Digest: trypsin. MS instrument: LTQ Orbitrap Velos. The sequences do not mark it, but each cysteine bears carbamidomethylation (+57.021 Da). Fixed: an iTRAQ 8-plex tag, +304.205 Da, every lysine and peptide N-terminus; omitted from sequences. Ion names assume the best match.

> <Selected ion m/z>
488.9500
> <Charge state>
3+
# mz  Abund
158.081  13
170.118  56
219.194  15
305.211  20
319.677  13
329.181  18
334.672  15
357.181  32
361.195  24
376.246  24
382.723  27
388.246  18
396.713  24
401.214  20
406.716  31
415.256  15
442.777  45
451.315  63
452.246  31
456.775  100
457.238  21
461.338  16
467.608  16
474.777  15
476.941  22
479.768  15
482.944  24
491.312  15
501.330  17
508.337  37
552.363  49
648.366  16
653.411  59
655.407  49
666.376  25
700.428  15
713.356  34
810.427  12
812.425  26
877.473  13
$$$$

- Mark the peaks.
  305.211,whole tag
451.315,y1
482.944,precursor-H2O³⁺
491.312,b2
508.337,y2
655.407,y3
810.427,b5

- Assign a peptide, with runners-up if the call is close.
  SVM[Oxidation]TAFGK
Match probability: 0.99
Lower-ranked matches: none in contention

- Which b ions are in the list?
  b2 and b5.